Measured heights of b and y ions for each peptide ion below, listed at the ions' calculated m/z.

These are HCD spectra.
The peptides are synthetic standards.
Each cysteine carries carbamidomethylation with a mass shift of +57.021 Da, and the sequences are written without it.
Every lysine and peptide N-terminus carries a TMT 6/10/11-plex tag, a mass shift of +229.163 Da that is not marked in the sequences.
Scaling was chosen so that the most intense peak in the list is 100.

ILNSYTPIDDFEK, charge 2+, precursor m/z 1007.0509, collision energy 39
343.254 = 100.0 (b1)
376.276 = 60.0 (y1)
456.338 = 44.0 (b2)
498.266 = 2.0 (y6++)
505.318 = 25.0 (y2)
570.381 = 48.0 (b3)
652.387 = 55.0 (y3)
657.413 = 50.0 (b4)
767.414 = 31.0 (y4)
820.477 = 26.0 (b5)
882.441 = 20.0 (y5)
921.524 = 25.0 (b6)
995.525 = 3.0 (y6)
1092.578 = 42.0 (y7)
1193.625 = 9.0 (y8)
1246.688 = 5.0 (b9)
1356.688 = 4.0 (y9)
1361.715 = 5.0 (b10)
1443.720 = 4.0 (y10)
1557.763 = 3.0 (y11)
1670.848 = 2.0 (y12)

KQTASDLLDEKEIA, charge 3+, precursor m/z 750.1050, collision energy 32
294.218 = 4.9 (b1++)
358.247 = 4.9 (b2++)
408.771 = 12.2 (b3++)
444.289 = 12.2 (b4++)
487.805 = 7.3 (b5++)
545.319 = 100.0 (b6++)
587.428 = 2.4 (b1)
601.861 = 31.7 (b7++)
658.403 = 17.1 (b8++)
689.440 = 9.8 (y4)
715.916 = 31.7 (b9++)
780.438 = 7.3 (b10++)
818.482 = 12.2 (y5)
933.509 = 17.1 (y6)
1046.593 = 24.4 (y7)
1089.630 = 4.9 (b6)
1159.677 = 7.3 (y8)

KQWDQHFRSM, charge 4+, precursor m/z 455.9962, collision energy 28
339.163 = 9.2 (y5++)
358.247 = 3.1 (b2++)
393.191 = 4.6 (y3)
403.192 = 10.8 (y6++)
427.908 = 3.1 (b6+++)
451.287 = 3.1 (b3++)
508.800 = 100.0 (b4++)
540.260 = 18.5 (y4)
572.829 = 20.0 (b5++)
677.319 = 4.6 (y5)

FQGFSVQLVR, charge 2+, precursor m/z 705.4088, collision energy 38
175.119 = 100.0 (y1)
274.187 = 10.0 (y2)
377.239 = 52.0 (b1)
387.271 = 10.0 (y3)
505.297 = 29.0 (b2)
515.330 = 10.0 (y4)
562.319 = 23.0 (b3)
614.398 = 4.0 (y5)
701.430 = 9.0 (y6)
709.387 = 29.0 (b4)
796.419 = 54.0 (b5)
848.499 = 8.0 (y7)
895.488 = 35.0 (b6)
905.520 = 42.0 (y8)
1023.546 = 53.0 (b7)
1033.579 = 46.0 (y9)
1136.630 = 16.0 (b8)

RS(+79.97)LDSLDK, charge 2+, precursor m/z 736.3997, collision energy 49
376.276 = 100.0 (y1)
386.271 = 51.0 (b1)
491.303 = 12.0 (y2)
604.387 = 8.0 (y3)
691.419 = 16.0 (y4)
806.446 = 4.0 (y5)

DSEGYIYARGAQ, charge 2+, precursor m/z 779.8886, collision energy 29
147.076 = 19.0 (y1)
218.114 = 5.0 (y2)
275.135 = 5.0 (y3)
345.197 = 100.0 (b1)
431.236 = 7.0 (y4)
432.229 = 24.0 (b2)
502.273 = 14.0 (y5)
561.272 = 44.0 (b3)
618.293 = 26.0 (b4)
642.825 = 74.0 (b9++)
665.337 = 20.0 (y6)
671.335 = 12.0 (b10++)
706.854 = 28.0 (b11++)
778.421 = 18.0 (y7)
781.357 = 75.0 (b5)
894.441 = 64.0 (b6)
941.484 = 6.0 (y8)
998.505 = 36.0 (y9)
1057.504 = 22.0 (b7)
1127.548 = 12.0 (y10)
1128.541 = 16.0 (b8)
1214.580 = 46.0 (y11)

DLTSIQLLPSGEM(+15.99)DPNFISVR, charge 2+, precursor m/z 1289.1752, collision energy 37
175.119 = 8.0 (y1)
274.187 = 2.0 (y2)
345.197 = 21.0 (b1)
361.219 = 3.0 (y3)
458.281 = 12.0 (b2)
474.303 = 2.0 (y4)
559.329 = 14.0 (b3)
621.372 = 2.0 (y5)
646.361 = 25.0 (b4)
759.445 = 17.0 (b5)
832.468 = 100.0 (y7)
887.504 = 43.0 (b6)
947.495 = 2.0 (y8)
1000.588 = 25.0 (b7)
1113.672 = 13.0 (b8)
1464.679 = 2.0 (y13)

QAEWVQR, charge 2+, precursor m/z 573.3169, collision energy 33
175.119 = 100.0 (y1)
303.178 = 10.0 (y2)
358.229 = 40.0 (b1)
402.246 = 6.0 (y3)
429.266 = 15.0 (b2)
558.308 = 75.0 (b3)
588.325 = 47.0 (y4)
717.368 = 7.0 (y5)
744.388 = 44.0 (b4)
788.405 = 24.0 (y6)
843.456 = 34.0 (b5)
971.515 = 22.0 (b6)

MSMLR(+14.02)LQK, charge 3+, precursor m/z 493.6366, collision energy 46
361.211 = 41.0 (b1)
376.276 = 73.0 (y1)
431.746 = 6.0 (b5++)
448.243 = 100.0 (b2)
504.334 = 49.0 (y2)
559.849 = 5.0 (y7++)
579.283 = 69.0 (b3)
617.418 = 32.0 (y3)
692.367 = 23.0 (b4)

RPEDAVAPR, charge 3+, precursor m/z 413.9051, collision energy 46
175.119 = 51.0 (y1)
193.639 = 6.0 (b1++)
272.172 = 26.0 (y2)
306.687 = 18.0 (b3++)
343.209 = 21.0 (y3)
364.200 = 100.0 (b4++)
386.271 = 4.0 (b1)
399.719 = 20.0 (b5++)
442.277 = 13.0 (y4)
449.253 = 4.0 (b6++)
483.324 = 1.0 (b2)
513.314 = 22.0 (y5)
612.367 = 2.0 (b3)
628.341 = 7.0 (y6)
727.394 = 20.0 (b4)
757.384 = 3.0 (y7)
798.431 = 7.0 (b5)
854.437 = 7.0 (y8)